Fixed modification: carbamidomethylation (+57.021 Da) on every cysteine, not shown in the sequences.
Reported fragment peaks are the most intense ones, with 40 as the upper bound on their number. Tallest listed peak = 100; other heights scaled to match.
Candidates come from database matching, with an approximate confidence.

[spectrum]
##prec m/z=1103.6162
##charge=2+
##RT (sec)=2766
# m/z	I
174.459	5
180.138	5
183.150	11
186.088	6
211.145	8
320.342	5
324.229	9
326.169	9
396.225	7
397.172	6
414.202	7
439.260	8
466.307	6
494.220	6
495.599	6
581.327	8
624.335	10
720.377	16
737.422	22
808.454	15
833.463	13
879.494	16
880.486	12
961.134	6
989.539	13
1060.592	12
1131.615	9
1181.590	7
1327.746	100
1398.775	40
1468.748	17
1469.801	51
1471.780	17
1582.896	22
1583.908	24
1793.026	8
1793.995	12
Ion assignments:
- y8, 720.377
- y9, 833.463
- y11, 989.539
- y12, 1060.592
- y13, 1131.615
- y15, 1327.746
- y16, 1398.775
- y17, 1469.801
- y18, 1582.896
- y20, 1793.026
- b2, 186.088
- b4, 414.202
- b6, 624.335
- b7, 737.422
- b8, 808.454
- b9, 879.494
- b4-NH3, 397.172
- b5-NH3, 494.220
- b18-NH3, 1583.908
- int PI-CO, 183.150
- int PI, 211.145
- int PII, 324.229
- int IDP, 326.169
- int PVAAG, 396.225
Suggested sequence: GQIDPIIAAPVAAGVLGGSMLGAK
Confidence in the match: good
PTMs: none
Mass error: -0.6 ppm
Intensity explained: 79%
Bond coverage: 11 of 23
From protein: Probable membrane transporter protein (FEAC_19270, A0A0D8FVP8)
Protein positions: 245-268
Organism: Ferrimicrobium acidiphilum
Measured neutral mass: 2205.218 Da
Residues the ladder does not order: G1-Q2, I3-D4, P5-I6, P10-V11, G14-V15, G17-K24

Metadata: The material is from Ferrimicrobium acidiphilum DSM 19497. The sample: strain: DSM 19497; material: cells. Enzyme: trypsin. The fragmentation method was HCD, and the measurements were made on Orbitrap Fusion.